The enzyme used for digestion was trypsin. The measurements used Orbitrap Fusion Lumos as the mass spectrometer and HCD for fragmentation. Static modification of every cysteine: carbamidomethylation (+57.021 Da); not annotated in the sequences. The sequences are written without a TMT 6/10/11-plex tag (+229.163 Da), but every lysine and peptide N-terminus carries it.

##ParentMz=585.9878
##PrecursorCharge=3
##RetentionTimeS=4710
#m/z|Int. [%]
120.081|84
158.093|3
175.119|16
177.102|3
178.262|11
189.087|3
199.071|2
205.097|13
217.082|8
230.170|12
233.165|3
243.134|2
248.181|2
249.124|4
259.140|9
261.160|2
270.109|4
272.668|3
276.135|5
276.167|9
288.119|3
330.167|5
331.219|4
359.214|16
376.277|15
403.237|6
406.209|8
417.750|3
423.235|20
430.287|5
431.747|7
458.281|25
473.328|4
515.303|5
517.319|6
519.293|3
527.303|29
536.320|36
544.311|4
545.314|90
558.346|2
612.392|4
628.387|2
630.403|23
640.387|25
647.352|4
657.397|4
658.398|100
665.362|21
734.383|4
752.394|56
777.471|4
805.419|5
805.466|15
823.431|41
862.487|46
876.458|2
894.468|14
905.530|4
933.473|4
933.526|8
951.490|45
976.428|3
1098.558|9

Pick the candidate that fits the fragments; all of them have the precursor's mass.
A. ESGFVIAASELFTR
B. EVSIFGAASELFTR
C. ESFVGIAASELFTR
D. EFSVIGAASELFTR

Answer: B (EVSIFGAASELFTR). Matching the b and y ions to the spectrum gives 11 for A, 17 for B, 11 for C and 13 for D.

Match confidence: 0.99
Fragment assignments: 120.081 (imm(F)), 158.093 (y_1-17), 175.119 (y_1), 177.102 (internal FG-28), 189.087 (internal SE-28), 199.071 (internal SE-18), 205.097 (internal FG), 217.082 (internal SE), 230.170 (tag ion), 233.165 (internal IF-28), 243.134 (internal EL), 249.124 (internal FT), 259.140 (y_2-17), 261.160 (internal IF), 270.109 (internal ASE-18), 276.135 (internal FGA), 276.167 (y_2), 288.119 (internal ASE), 330.167 (internal SEL), 331.219 (a_1), 359.214 (b_1), 406.209 (y_3-17), 423.235 (y_3), 430.287 (a_2), 458.281 (b_2), 517.319 (a_3), 519.293 (y_4-17), 527.303 (b_3-18), 536.320 (y_4), 545.314 (b_3), 630.403 (a_4), 640.387 (b_4-18), 647.352 (y_5-18), 658.398 (b_4), 665.362 (y_5), 734.383 (y_6-18), 752.394 (y_6), 777.471 (a_5), 805.419 (y_7-18), 805.466 (b_5), 823.431 (y_7), 862.487 (b_6), 876.458 (y_8-18), 894.468 (y_8), 905.530 (a_7), 933.473 (y_9-18), 933.526 (b_7), 951.490 (y_9), 1098.558 (y_10)